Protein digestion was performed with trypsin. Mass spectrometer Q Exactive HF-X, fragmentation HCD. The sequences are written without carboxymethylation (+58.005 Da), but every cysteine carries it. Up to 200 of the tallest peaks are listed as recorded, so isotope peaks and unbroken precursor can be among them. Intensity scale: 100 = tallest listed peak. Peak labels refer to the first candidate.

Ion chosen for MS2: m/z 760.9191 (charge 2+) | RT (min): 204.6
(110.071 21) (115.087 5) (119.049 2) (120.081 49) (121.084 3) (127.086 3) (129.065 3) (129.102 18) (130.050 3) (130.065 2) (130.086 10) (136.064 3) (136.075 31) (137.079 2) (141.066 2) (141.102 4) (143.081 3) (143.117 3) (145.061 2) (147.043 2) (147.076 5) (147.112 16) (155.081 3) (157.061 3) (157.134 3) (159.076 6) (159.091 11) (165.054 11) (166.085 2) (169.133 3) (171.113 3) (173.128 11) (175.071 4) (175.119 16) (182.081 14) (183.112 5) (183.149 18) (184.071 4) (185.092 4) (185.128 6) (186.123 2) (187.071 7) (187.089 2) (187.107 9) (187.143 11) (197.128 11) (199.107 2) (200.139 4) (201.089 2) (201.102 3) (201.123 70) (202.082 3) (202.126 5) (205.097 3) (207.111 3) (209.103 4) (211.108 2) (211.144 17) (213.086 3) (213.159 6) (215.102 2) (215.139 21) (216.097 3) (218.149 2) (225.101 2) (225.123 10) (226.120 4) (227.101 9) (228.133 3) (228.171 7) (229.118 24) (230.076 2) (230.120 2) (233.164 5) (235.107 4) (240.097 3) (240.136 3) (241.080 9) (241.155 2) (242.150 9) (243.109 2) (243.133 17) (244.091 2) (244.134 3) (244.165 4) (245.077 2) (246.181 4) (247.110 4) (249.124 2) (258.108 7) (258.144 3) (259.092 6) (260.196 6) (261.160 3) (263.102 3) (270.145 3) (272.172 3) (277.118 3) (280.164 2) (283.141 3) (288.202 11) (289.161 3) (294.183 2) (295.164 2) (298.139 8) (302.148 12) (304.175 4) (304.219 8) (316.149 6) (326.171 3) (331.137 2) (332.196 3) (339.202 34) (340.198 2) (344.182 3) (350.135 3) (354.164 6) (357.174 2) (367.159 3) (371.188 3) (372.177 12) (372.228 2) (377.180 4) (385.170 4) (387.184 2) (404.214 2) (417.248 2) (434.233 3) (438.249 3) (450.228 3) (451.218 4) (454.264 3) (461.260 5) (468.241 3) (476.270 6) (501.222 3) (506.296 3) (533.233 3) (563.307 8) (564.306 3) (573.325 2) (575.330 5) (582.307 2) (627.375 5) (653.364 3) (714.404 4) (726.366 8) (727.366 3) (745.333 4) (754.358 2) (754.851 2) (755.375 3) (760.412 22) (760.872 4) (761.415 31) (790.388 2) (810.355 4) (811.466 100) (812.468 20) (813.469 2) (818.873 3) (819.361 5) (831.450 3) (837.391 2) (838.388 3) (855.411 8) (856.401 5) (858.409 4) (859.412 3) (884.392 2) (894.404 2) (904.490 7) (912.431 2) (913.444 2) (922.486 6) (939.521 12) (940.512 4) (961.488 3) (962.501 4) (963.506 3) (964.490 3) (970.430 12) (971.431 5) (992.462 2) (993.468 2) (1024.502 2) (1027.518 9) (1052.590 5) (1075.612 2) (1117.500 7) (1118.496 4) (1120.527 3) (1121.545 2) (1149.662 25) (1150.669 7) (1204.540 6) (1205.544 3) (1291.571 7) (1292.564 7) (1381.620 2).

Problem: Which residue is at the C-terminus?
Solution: Arginine, symbol R.

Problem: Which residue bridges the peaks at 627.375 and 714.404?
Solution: Difference 87.029, in line with serine (S) (residue mass 87.032).

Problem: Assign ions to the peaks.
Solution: 175.119 y1; 288.202 y2; 417.248 y3; 627.375 y5; 714.404 y6; 811.466 y7; 939.521 y8; 1149.662 y10; 575.330 y10^2; 243.133 b2; 372.177 b3; 582.307 b5; 922.486 y8-NH3; 461.260 y8-H2O^2; 225.123 b2-H2O; 354.164 b3-H2O; 451.218 b4-H2O; 790.388 b7-NH3; 215.139 a2; 344.182 a3; 339.202 int. PLQ; 468.241 int. EPLQ; 244.134 b2 isotope; 812.468 y7 isotope; 813.469 y7 2nd isotope; 1150.669 y10 isotope

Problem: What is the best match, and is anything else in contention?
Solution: ELEPLQPSPLELR
Reliability: high, 99%

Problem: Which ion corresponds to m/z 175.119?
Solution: That peak, m/z 175.119, is y1: the last residue (R), charge 1+.

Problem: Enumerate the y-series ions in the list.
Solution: y1, y2, y3, y5, y6, y7, y8 and y10.

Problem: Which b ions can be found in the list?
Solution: b2, b3 and b5.

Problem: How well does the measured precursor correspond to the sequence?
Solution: A theoretical m/z of 760.9196 puts the error at -0.6 ppm.